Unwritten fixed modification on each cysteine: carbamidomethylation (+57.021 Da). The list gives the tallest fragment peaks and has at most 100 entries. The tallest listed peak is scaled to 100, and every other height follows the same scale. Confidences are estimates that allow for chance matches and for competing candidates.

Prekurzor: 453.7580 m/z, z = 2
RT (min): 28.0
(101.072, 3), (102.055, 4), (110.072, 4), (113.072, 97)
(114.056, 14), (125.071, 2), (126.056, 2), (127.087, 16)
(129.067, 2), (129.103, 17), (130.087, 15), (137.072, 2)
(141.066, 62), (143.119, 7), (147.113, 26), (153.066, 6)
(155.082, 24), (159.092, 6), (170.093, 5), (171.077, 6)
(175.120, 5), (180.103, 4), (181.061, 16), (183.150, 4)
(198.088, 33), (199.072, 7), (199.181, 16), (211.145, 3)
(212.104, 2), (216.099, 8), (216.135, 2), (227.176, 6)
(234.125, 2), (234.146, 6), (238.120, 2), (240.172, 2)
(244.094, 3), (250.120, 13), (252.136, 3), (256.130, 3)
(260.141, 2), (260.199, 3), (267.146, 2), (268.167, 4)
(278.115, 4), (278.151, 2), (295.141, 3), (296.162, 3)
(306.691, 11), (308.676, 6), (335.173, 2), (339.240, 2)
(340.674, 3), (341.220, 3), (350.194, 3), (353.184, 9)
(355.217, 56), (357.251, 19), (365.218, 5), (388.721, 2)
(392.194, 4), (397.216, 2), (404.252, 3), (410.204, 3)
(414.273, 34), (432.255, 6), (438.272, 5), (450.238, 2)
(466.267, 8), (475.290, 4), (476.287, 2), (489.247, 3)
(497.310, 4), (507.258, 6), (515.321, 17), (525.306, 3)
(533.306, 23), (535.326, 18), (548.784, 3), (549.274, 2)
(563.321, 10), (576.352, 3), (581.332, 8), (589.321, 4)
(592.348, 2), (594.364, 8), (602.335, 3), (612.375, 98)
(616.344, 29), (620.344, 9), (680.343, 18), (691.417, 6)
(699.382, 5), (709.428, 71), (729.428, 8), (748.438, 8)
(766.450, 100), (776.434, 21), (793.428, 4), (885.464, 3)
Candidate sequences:
1) [+43.0058]-PGPPTGPIK | 99%
Theoretical neutral mass: 905.4971 Da | Precursor mass error: +4.8 ppm | Matched intensity: 68% | Protein match: Titin (TTN, Q8WZ42)
Fragment annotation:
147.113	y1 +K
260.199	y2 +I
357.251	y3 +P
414.273	y4 +G
515.321	y5 +T
612.375	y6 +P
306.691	y6++
709.428	y7 +P
355.217	y7++
766.450	y8 +G
141.066	b1 +[+43.0058]-P
198.088	b2 +G
295.141	b3 +P
392.194	b4 +P
129.103	y1-H2O
130.087	y1-NH3
339.240	y3-H2O
497.310	y5-H2O
594.364	y6-H2O
691.417	y7-H2O
748.438	y8-H2O
113.072	a1
170.093	a2
267.146	a3
127.087	internal GP-CO
155.082	internal GP
183.150	internal PI-CO
211.145	internal PI
238.120	internal PTG-H2O
252.136	internal GPP
256.130	internal PTG
268.167	internal GPI
278.151	internal PPT-H2O
296.162	internal PPT
353.184	internal GPPT
450.238	internal PPTGP
466.267	internal PTGPI
563.321	internal PPTGPI

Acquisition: Sample species: Homo sapiens. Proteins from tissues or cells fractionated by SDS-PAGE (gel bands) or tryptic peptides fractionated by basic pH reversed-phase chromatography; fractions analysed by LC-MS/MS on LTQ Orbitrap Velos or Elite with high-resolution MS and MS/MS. The sample: clinical group: histologically normal; time: adult; material: heart; extract: basic reversed-phase peptide fractionation; method: basic reversed-phase fractionation, LTQ Orbitrap Velos; fraction: 22. Tandem mass spectra were obtained by HCD.